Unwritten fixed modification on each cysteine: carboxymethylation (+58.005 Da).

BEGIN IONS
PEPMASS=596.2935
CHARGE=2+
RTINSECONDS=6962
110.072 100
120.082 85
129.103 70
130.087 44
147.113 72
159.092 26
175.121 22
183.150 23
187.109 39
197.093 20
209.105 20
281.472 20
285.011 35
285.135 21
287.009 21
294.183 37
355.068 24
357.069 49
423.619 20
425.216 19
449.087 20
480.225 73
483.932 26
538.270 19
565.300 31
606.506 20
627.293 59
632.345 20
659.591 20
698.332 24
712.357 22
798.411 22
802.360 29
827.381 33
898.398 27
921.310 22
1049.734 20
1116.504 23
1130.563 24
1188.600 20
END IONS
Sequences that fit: {"(+27.99)-SVQHFAEAFK": "75%", "S(+27.99)VQHFAEAFK": "5%"}
The peaks do not settle the modification site.
Source protein: WW domain-containing oxidoreductase (WWOX, Q9NZC7) | Precursor neutral mass: 1190.572 Da
Ions assigned, assuming the first: 110.07: H immonium | 120.08: F immonium | 129.10: y1-H2O | 130.09: y1-NH3 | 147.11: y1 | 187.11: a2 | 197.09: b2-H2O | 285.14: int. HF | 294.18: y2 | 425.22: y7^2 | 480.23: b4 | 565.30: y5 | 627.29: b5 | 698.33: b6 | 712.36: y6 | 827.38: b7 | 898.40: b8

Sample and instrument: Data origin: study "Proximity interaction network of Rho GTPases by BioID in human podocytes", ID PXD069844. Sampled organism(s): Homo sapiens. Peptides were generated by digestion with trypsin. Analysis was carried out on Orbitrap Fusion.